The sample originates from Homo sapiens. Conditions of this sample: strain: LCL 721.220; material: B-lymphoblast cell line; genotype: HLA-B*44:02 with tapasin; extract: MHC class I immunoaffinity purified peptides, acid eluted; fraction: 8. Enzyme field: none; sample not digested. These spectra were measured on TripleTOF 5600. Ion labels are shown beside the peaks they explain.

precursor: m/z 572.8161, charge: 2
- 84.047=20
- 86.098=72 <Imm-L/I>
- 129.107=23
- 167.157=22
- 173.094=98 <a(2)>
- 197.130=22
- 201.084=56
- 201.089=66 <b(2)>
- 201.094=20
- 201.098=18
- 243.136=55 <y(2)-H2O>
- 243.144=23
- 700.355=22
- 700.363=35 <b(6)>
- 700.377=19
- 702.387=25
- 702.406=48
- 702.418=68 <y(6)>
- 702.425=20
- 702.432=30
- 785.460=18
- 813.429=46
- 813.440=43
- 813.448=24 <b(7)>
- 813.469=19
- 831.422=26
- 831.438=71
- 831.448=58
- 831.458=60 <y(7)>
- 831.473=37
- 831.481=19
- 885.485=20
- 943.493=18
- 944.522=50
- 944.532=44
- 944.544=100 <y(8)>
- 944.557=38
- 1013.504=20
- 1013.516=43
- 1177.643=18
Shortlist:
1. AEIETRIAEL, very strong
Elemental formula: C49H85N13O18 | Calculated monoisotopic mass: 1143.6136 Da | Intensity explained: 38% | Bonds covered: 5 of 9 | From protein: Helicase SRCAP (SRCAP, Q6ZRS2) | Residues: 104-113 | Taxon: Homo sapiens | Precursor neutral mass: 1143.618 Da